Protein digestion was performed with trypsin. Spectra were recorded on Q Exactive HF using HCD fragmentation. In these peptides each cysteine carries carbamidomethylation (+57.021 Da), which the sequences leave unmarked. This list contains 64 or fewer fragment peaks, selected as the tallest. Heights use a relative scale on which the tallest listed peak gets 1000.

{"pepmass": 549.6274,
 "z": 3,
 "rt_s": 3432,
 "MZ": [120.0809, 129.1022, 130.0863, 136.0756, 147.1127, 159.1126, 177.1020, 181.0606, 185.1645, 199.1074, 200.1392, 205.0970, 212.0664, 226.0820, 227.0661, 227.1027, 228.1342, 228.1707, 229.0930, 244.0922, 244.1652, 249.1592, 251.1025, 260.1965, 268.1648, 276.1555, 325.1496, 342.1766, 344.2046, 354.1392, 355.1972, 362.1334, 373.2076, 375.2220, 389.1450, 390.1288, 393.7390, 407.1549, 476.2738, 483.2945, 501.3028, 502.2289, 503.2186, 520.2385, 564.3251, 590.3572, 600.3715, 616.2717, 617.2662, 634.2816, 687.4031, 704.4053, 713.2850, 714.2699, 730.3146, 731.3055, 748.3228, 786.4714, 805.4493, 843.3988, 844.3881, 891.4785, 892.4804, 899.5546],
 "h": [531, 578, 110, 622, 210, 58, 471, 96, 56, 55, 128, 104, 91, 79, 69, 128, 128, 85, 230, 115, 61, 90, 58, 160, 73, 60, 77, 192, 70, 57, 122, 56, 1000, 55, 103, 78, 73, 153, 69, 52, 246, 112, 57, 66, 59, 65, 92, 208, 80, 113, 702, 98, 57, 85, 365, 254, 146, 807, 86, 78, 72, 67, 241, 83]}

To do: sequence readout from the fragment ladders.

The precursor ion at m/z 549.6274 carries charge 3+, so its neutral mass is 1645.860 Da.

Starting from water plus a proton (19.018), the y series reads from the C-terminus:
y1 147.1127: +128.0949 = K
y2 276.1555: +129.0428 = E
y3 373.2076: +97.0521 = P
y4 501.3028: +128.0952 = K
y5 600.3715: +99.0687 = V
y6 687.4031: +87.0316 = S
y7 786.4714: +99.0683 = V
y8 899.5546: +113.0832 = L/I
Intact peptide (MH+) less the final y ion: 747.31 = a gap, not read here

Reading the b ions from the N-terminus, with a proton (1.007) as the start:
b2 244.0922: +243.0849 = a gap that could be D + Q, or E + N, or G + W
b3 407.1549: +163.0627 = Y
b4 520.2385: +113.0836 = L/I
b5 634.2816: +114.0431 = N
b6 748.3228: +114.0412 = N

So far the sequence reads <gap 243.0849>YLNNLVSVKPEK, with masses in place of the unread parts. L is written for L/I.

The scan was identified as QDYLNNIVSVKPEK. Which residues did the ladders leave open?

QD accounts for the 243.0849 gap (calc. 243.086).
Whole peptide: calculated 1645.868 Da, measured 1645.860.

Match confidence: secure, 99%
Interpreted peaks: 129.1022: y1-H2O; 130.0863: y1-NH3; 136.0756: immonium Y; 147.1127: y1; 199.1074: internal PE-CO; 200.1392: internal LN-CO; 226.0820: b2-H2O; 227.0661: b2-NH3; 227.1027: internal PE; 228.1342: internal LN; 228.1707: internal VK; 229.0930: internal NN; 244.0922: b2; 276.1555: y2; 342.1766: internal LNN; 344.2046: y6++; 355.1972: y3-H2O; 373.2076: y3; 389.1450: b3-H2O; 390.1288: b3-NH3; 393.7390: y7++; 407.1549: b3; 483.2945: y4-H2O; 501.3028: y4; 502.2289: b4-H2O; 520.2385: b4; 564.3251: y10++; 600.3715: y5; 616.2717: b5-H2O; 634.2816: b5; 687.4031: y6; 730.3146: b6-H2O; 731.3055: b6-NH3; 748.3228: b6; 786.4714: y7; 843.3988: b7-H2O; 844.3881: b7-NH3; 899.5546: y8